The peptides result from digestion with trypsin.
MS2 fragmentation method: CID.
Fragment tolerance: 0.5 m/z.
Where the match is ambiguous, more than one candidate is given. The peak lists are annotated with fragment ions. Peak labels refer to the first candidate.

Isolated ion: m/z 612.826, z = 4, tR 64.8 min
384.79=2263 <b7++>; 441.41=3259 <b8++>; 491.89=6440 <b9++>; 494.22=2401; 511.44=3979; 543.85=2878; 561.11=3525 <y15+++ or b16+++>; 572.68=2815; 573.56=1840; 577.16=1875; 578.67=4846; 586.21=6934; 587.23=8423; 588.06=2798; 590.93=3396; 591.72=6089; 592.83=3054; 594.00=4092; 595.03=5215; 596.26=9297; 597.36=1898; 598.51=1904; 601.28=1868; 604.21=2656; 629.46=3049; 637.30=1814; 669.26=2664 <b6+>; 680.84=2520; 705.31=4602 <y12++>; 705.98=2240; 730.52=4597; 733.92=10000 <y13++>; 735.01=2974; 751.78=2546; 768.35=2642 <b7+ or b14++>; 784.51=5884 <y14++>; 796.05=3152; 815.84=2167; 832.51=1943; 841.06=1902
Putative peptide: [+57.0215]-KGDVVIVLTGWRPGSGFTNTMR - less likely
Neutral mass: 2447.275 Da